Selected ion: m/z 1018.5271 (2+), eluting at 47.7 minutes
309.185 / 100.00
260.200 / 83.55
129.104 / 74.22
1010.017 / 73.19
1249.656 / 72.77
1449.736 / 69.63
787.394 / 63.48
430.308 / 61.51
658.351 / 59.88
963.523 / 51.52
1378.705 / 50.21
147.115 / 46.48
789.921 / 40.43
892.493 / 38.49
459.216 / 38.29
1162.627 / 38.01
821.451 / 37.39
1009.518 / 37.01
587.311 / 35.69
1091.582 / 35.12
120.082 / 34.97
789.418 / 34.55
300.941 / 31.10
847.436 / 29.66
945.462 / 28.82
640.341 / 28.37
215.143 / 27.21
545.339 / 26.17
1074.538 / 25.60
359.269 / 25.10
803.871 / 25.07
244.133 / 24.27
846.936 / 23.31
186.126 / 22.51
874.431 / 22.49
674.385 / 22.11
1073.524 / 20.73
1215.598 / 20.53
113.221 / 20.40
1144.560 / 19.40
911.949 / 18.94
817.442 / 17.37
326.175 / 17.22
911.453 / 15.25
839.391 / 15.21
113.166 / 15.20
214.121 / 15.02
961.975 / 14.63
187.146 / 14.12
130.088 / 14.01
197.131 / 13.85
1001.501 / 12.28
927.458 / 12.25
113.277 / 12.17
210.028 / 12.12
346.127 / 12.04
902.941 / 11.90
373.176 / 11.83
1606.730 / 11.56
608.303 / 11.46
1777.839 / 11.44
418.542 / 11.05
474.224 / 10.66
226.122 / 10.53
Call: LTEDKAESAQAAFEDAVIK
Certainty: near certain
Next best: none
PTMs: none | Formula: C88H142N22O33 | Monoisotopic mass: 2035.0110 Da | Error: +14.1 ppm | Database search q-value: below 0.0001 | Species: Leuconostoc gelidum | Measured neutral mass: 2035.040 Da | Residues the ladder does not order: none
Fragment ions:
- 120.082: imm F
- 129.104: y(1)-H2O
- 130.088: y(1)-NH3
- 147.115: y(1)
- 187.146: a(2)
- 197.131: b(2)-H2O
- 215.143: b(2)
- 244.133: internal DK
- 260.200: y(2)
- 326.175: b(3)-H2O
- 346.127: internal TED
- 359.269: y(3)
- 373.176: internal EDK
- 430.308: y(4)
- 459.216: b(4)
- 474.224: internal TEDK
- 545.339: y(5)
- 587.311: b(5)
- 608.303: b(12)++
- 640.341: b(6)-H2O
- 658.351: b(6)
- 674.385: y(6)
- 787.394: b(7)
- 789.418: y(15)++
- 789.921: y(15)++ M+1
- 803.871: b(15)++
- 821.451: y(7)
- 839.391: b(16)++
- 846.936: y(16)++
- 847.436: y(16)++ M+1
- 874.431: b(8)
- 892.493: y(8)
- 902.941: y(17)-NH3++
- 911.453: y(17)++
- 911.949: y(17)++ M+1
- 927.458: b(9)-H2O
- 945.462: b(9)
- 961.975: y(18)++
- 963.523: y(9)
- 1009.518: precursor-H2O++
- 1010.017: precursor-NH3++
- 1073.524: b(10)
- 1091.582: y(10)
- 1144.560: b(11)
- 1162.627: y(11)
- 1215.598: b(12)
- 1249.656: y(12)
- 1378.705: y(13)
- 1449.736: y(14)
- 1606.730: b(15)

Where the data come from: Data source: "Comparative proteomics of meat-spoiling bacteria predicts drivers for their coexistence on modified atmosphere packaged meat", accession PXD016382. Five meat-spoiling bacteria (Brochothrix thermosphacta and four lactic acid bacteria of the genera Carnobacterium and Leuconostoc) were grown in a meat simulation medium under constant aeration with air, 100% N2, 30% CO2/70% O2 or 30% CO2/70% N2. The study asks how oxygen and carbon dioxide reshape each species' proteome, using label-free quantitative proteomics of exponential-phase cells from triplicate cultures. Sample details: material: bacterial cells; medium: meat simulation medium; time: exponential growth phase. Proteolysis: trypsin. Instrument and fragmentation method: Q Exactive HF-X, HCD.